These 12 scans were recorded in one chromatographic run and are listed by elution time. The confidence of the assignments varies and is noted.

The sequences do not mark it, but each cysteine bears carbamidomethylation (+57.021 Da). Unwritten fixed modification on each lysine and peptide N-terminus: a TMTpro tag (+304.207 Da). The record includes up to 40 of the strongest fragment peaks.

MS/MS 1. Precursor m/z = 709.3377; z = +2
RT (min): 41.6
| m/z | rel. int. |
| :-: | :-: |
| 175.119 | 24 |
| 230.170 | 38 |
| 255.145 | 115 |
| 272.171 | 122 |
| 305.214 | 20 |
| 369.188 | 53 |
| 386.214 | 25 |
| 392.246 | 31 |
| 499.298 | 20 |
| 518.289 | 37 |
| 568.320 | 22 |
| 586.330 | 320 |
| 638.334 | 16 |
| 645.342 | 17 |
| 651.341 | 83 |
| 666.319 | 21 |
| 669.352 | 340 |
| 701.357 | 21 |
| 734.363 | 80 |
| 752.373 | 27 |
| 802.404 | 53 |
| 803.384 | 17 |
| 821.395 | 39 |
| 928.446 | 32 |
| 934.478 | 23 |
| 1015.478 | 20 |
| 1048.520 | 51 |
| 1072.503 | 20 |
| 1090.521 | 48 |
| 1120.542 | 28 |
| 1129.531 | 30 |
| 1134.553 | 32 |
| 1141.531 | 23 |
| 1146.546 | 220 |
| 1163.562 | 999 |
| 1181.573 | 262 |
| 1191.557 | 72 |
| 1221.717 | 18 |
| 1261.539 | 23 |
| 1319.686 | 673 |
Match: SGS[Phospho]TDSLNPR - 95%
Mods: phosphorylation on S3 | Formula: C48[13C]7H94N15[15N]2O24P | Precursor mass error: +2.7 ppm | Cleavages seen: 8 of 9 | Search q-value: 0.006
Ion assignments:
175.12 y1
272.17 y2
386.21 y3
499.30 y4
586.33 y5
701.36 y6
802.40 y7
392.25 b1
255.15 y2-17
369.19 y3-17
568.32 y5-18
928.45 y9-98
518.29 b3-98
734.36 b5-98
821.40 b6-98
934.48 b7-98
1048.52 b8-98
305.21 intact tag

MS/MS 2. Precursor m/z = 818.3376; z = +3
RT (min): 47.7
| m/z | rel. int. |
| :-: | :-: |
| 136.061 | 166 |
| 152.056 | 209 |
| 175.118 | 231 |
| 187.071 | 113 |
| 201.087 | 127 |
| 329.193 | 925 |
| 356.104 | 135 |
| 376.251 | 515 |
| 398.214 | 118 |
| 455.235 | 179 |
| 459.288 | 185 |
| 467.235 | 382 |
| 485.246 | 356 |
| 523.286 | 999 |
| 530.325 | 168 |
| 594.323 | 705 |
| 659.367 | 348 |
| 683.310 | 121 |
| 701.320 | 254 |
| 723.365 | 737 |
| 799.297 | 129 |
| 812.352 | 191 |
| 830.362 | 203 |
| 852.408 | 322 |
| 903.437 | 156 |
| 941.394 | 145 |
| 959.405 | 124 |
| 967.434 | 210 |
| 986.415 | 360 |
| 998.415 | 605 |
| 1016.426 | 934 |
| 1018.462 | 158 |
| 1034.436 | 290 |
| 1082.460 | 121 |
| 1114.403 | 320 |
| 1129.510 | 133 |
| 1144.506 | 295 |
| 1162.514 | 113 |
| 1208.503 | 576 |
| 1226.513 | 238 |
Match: AM[Oxidation]AEEDN[Deamidated]GSIGEETDSS[Phospho]PGR - 90%
Mods: oxidation on M2, deamidation on N7 and phosphorylation on S17 | Formula: C87[13C]7H151N24[15N]2O46PS | Precursor mass error: +0.0 ppm | Cleavages seen: 12 of 19
Ion assignments:
175.12 y1
329.19 y3
799.30 y7
1114.40 y10
376.25 b1
523.29 b2
594.32 b3
723.37 b4
852.41 b5
967.43 b6
1082.46 b7
1226.51 b9
398.21 y4-98
485.25 y5-98
701.32 y7-98
830.36 y8-98
959.41 y9-98
1016.43 y10-98
1129.51 y11-98
459.29 b2-64
530.33 b3-64
659.37 b4-64
903.44 b6-64
1018.46 b7-64
1162.51 b9-64
1208.50 b9-18
187.07 int GE
201.09 int AE

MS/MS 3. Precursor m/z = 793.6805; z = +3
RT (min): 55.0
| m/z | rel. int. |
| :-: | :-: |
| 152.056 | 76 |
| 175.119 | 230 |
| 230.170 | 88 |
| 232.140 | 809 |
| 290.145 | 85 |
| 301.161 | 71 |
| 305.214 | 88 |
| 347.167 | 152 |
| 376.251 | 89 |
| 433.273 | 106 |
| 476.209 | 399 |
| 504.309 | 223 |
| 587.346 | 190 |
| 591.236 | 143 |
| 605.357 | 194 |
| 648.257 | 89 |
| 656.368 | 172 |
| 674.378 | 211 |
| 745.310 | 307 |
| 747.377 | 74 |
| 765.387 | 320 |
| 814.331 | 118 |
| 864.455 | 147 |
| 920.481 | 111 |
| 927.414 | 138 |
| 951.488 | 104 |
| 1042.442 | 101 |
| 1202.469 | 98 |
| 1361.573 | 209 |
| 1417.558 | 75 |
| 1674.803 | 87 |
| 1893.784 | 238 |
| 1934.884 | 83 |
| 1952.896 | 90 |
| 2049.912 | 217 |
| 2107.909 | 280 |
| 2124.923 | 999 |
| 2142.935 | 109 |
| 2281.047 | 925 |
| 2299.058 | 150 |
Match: AGATCVSQCDLS[Phospho]PGN[Deamidated]GEDR - 90%
Mods: phosphorylation on S12 and deamidation on N15 | Formula: C84[13C]7H149N26[15N]2O40PS2 | Precursor mass error: +15.0 ppm | Cleavages seen: 13 of 18
Ion assignments:
175.12 y1
290.15 y2
476.21 y4
591.24 y5
648.26 y6
745.31 y7
376.25 b1
433.27 b2
504.31 b3
605.36 b4
765.39 b5
864.46 b6
951.49 b7
814.33 y8-98
927.41 y9-98
1042.44 y10-98
1202.47 y11-98
1417.56 y13-98
587.35 b4-18
747.38 b5-18
305.21 intact tag

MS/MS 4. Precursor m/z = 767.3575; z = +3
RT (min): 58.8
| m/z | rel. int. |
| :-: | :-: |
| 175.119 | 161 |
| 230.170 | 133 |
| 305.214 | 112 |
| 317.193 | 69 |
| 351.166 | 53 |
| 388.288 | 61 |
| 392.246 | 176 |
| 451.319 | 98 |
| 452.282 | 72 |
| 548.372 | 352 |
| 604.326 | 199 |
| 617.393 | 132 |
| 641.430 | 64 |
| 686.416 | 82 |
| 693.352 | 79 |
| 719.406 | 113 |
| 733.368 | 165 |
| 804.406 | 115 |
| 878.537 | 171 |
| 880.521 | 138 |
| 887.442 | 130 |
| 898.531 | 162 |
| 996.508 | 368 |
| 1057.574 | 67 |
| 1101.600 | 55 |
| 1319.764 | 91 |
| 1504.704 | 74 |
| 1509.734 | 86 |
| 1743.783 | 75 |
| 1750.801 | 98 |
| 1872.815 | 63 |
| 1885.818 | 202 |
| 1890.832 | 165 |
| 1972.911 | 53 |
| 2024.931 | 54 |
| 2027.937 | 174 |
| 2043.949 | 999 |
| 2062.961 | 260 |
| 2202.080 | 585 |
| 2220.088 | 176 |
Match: FGS[Phospho]DEEEEDKEAAR - 85%
Mods: phosphorylation on S3 | Formula: C81[13C]14H149N20[15N]4O39P | Precursor mass error: +0.2 ppm | Cleavages seen: 5 of 13 | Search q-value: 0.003
Ion assignments:
175.12 y1
317.19 y3
878.54 y5
1509.73 y10
452.28 b1
1750.80 y13-98
693.35 b4-98
305.21 intact tag

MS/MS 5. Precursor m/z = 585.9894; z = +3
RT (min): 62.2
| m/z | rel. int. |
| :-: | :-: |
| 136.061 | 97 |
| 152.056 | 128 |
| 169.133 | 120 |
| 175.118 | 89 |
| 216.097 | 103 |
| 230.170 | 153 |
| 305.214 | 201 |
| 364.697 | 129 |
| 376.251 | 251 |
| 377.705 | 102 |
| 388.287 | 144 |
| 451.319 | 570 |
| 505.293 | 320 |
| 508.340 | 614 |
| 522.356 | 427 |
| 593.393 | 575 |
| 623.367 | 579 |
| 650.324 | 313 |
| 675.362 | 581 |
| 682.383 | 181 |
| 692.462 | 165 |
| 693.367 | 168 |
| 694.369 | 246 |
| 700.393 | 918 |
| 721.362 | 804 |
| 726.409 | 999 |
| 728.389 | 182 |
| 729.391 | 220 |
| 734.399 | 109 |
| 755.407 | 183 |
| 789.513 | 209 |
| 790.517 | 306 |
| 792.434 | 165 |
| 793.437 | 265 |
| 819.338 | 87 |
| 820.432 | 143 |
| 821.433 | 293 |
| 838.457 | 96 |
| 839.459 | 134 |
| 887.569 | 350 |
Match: AETS[Phospho]PPPVAAK - 80%; AET[Phospho]SPPPVAAK - 15%
Ion assignments for the first candidate:
451.32 y1
522.36 y2
593.39 y3
692.46 y4
789.51 y5
376.25 b1
505.29 b2
675.36 b4-98
305.21 intact tag

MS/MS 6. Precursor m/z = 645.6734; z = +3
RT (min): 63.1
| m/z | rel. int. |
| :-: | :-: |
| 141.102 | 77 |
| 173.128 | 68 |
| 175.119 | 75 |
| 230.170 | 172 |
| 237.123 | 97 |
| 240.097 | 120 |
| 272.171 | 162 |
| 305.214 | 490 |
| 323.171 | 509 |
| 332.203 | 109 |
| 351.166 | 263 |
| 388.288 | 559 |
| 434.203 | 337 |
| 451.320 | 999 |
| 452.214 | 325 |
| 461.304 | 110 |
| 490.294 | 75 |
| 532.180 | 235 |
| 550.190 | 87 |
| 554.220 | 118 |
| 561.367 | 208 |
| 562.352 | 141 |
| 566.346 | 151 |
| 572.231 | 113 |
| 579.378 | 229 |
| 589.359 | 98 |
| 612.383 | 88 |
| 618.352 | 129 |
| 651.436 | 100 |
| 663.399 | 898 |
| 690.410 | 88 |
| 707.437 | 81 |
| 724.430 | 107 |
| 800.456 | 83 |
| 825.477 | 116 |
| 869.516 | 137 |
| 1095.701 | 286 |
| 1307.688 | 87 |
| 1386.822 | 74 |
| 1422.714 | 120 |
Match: no confident match

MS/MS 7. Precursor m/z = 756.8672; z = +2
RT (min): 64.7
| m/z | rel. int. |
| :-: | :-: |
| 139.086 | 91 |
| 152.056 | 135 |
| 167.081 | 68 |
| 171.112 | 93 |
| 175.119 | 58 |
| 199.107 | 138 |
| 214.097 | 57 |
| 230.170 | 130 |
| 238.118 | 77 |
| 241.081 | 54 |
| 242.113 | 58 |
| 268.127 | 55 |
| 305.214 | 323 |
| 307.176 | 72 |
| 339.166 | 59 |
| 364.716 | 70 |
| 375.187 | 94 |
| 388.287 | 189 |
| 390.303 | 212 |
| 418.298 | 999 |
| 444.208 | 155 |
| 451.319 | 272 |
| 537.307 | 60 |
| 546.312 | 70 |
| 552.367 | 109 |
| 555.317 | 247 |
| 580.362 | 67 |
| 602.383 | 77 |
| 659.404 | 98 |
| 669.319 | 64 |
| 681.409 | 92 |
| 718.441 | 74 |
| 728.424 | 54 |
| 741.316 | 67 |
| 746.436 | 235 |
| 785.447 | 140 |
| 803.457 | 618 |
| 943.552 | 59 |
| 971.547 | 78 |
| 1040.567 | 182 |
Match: LPSGSGPAS[Phospho]PTTG - 99%
Mods: phosphorylation on S9 | Formula: C55[13C]7H103N14[15N]2O25P | Precursor mass error: +0.3 ppm | Cleavages seen: 7 of 12 | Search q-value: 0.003
Ion assignments:
375.19 y4
418.30 b1
602.38 b3
659.40 b4
746.44 b5
803.46 b6
971.55 b8
444.21 y5-98
669.32 y8-98
728.42 b5-18
785.45 b6-18
1040.57 b9-98
390.30 a1
718.44 a5
943.55 a8
171.11 int PT-28
199.11 int PT
242.11 int PSG
305.21 intact tag

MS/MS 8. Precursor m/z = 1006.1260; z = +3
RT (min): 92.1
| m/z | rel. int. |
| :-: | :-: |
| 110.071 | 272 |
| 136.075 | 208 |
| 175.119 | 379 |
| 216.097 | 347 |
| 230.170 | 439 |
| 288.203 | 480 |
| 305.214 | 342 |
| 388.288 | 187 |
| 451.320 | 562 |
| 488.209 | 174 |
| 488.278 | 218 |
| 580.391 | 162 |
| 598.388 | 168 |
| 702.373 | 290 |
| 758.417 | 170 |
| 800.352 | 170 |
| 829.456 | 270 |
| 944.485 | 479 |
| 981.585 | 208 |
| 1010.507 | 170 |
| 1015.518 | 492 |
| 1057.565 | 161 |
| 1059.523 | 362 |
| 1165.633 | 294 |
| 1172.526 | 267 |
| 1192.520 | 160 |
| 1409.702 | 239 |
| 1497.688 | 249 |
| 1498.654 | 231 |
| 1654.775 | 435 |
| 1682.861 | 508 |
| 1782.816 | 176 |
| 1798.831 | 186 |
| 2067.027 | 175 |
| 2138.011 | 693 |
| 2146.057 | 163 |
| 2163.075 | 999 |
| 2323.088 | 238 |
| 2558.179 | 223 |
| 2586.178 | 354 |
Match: NS[Phospho]VDLEDYEEQDHLDACFK selected as M+1 - 98%
Mods: phosphorylation on S2 | Formula: C114[13C]14H194N27[15N]4O48PS | Cleavages seen: 7 of 18
Ion assignments:
451.32 y1
598.39 y2
758.42 y3
829.46 y4
944.49 y5
1057.57 y6
800.35 b4
488.28 b2-98
702.37 b4-98
1059.52 b7-98
110.07 imm(H)
136.08 imm(Y)
305.21 intact tag

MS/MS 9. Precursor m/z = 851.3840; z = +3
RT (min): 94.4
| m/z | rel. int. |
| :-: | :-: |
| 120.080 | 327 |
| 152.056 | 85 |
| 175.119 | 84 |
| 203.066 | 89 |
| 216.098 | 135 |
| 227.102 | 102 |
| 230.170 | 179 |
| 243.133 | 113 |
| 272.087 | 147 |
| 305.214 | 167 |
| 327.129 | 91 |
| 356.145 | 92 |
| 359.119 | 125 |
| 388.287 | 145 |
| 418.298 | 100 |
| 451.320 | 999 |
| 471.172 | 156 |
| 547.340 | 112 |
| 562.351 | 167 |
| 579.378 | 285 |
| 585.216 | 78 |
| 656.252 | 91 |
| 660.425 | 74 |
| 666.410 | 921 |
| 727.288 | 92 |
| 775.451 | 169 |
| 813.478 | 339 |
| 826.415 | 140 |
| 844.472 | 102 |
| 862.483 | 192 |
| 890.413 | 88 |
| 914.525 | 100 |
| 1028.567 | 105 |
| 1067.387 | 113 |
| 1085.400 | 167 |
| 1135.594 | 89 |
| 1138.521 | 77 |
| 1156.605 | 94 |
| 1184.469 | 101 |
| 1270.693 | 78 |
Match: LELDSFGSVNES[Phospho]PSGM[Oxidation]QQAR - 55%; LELDSFGS[Phospho]VNESPSGM[Oxidation]QQAR - 20%
Ion assignments for the first candidate:
175.12 y1
890.41 y8
418.30 b1
547.34 b2
660.43 b3
775.45 b4
862.48 b5
826.42 y8-64
585.22 y10-17^2
844.47 b5-18
1135.59 b8-18
120.08 imm(F)
305.21 intact tag

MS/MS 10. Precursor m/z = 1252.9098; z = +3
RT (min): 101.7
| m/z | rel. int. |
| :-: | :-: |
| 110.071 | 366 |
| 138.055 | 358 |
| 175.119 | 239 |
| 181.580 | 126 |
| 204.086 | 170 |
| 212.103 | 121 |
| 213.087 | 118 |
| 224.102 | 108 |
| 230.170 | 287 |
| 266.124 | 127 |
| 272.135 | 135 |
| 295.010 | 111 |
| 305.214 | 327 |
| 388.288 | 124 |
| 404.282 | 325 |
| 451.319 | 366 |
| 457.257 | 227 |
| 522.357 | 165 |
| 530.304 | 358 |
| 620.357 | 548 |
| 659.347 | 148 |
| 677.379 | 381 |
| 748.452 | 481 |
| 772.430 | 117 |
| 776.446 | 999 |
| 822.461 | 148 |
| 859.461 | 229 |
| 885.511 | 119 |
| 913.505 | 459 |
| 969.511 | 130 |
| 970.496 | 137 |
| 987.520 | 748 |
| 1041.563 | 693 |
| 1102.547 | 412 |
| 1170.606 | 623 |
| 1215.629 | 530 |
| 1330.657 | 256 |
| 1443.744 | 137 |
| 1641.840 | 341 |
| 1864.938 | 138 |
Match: VTN[Deamidated]GVHQEPNT[Phospho]GS[Phospho]SPGSPTLDIDQSIEQLNR selected as M+1 - 90%
Mods: deamidation on N3, phosphorylation on T11 and phosphorylation on S13 | Formula: C144[13C]7H246N42[15N]2O63P2 | Cleavages seen: 18 of 30
Ion assignments:
175.12 y1
530.30 y4
659.35 y5
772.43 y6
859.46 y7
987.52 y8
1102.55 y9
1215.63 y10
1330.66 y11
1443.74 y12
1641.84 y14
404.28 b1
620.36 b3
677.38 b4
776.45 b5
913.51 b6
457.26 b6^2
1041.56 b7
1170.61 b8
272.14 y2-17
969.51 y8-18
970.50 y8-17
1864.94 y17-18
748.45 a5
885.51 a6
212.10 int PN
266.12 int HQ
110.07 imm(H)
305.21 intact tag

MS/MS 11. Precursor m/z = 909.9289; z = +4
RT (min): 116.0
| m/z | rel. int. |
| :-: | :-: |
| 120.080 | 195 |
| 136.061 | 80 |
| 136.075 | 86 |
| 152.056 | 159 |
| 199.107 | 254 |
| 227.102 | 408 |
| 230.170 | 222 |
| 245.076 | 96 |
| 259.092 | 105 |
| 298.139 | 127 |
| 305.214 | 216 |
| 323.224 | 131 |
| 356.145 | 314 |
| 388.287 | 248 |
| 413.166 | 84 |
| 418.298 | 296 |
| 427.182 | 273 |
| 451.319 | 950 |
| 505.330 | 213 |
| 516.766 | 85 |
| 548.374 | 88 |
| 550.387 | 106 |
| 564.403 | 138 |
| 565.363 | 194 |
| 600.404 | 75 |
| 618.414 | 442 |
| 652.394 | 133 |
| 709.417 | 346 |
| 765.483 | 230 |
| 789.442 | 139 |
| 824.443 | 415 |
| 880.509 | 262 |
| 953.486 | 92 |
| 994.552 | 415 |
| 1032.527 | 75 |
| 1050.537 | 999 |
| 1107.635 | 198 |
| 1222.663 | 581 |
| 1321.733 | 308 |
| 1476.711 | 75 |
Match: ISIFDNLDVVS[Phospho]EDEEAPEEAPEN[Deamidated]GSNK - 90%
Mods: phosphorylation on S11 and deamidation on N23 | Formula: C140[13C]14H241N32[15N]4O62P | Precursor mass error: -1.0 ppm | Cleavages seen: 17 of 26
Ion assignments:
451.32 y1
565.36 y2
652.39 y3
709.42 y4
824.44 y5
953.49 y6
1050.54 y7
1476.71 y11
418.30 b1
505.33 b2
618.41 b3
765.48 b4
880.51 b5
994.55 b6
1107.64 b7
1222.66 b8
1321.73 b9
1032.53 y7-18
516.77 y7-18^2
600.40 b3-18
199.11 int PE-28
227.10 int PE
245.08 int ED
259.09 int EE
298.14 int EAP
356.15 int PEE
413.17 int APEN[Deamidated]
427.18 int EEAP
120.08 imm(F)
305.21 intact tag

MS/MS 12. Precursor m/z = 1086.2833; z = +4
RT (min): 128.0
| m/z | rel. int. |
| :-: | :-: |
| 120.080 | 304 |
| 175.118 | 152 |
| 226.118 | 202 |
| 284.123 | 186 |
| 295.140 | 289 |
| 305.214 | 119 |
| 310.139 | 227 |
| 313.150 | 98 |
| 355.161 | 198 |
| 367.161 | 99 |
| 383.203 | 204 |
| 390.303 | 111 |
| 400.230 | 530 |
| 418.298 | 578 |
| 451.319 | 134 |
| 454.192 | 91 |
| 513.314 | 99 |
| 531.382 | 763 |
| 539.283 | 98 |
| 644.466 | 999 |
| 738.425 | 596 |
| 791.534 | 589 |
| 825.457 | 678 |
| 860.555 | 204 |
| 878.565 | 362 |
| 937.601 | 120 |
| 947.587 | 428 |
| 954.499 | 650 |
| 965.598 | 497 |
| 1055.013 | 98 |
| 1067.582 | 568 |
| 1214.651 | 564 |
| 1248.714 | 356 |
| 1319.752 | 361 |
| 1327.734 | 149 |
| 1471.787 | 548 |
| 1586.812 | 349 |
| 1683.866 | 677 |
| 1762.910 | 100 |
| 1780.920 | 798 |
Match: LLLFSSPGEAPNT[Phospho]PSSSEEFSPPN[Deamidated]GSLFIESPQLPQR - 90%
Mods: phosphorylation on T13 and deamidation on N24 | Formula: C185[13C]7H295N44[15N]2O66P | Precursor mass error: -0.3 ppm | Cleavages seen: 21 of 36
Ion assignments:
175.12 y1
400.23 y3
513.31 y4
738.43 y6
825.46 y7
954.50 y8
1067.58 y9
1214.65 y10
1327.73 y11
1471.79 y13
1586.81 y14
1683.87 y15
1780.92 y16
418.30 b1
531.38 b2
644.47 b3
791.53 b4
878.57 b5
965.60 b6
1248.71 b9
1319.75 b10
383.20 y3-17
1762.91 y16-18
860.56 b5-18
947.59 b6-18
390.30 a1
937.60 a6
226.12 int PQ
284.12 int PGE
295.14 int SPQ-18
310.14 int PPN[Deamidated]
313.15 int SPQ
355.16 int PGEA
367.16 int PPN[Deamidated]G
454.19 int PPN[Deamidated]GS
120.08 imm(F)
305.21 intact tag

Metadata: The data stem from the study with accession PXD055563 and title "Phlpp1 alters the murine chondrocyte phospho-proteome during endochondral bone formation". Biological source: Mus musculus. Recorded for this sample: material: chondrocytes; extract: phosphopeptide enriched (Fe-NTA); fraction: 07. The enzyme used for digestion was trypsin. Instrument = Orbitrap Fusion Lumos.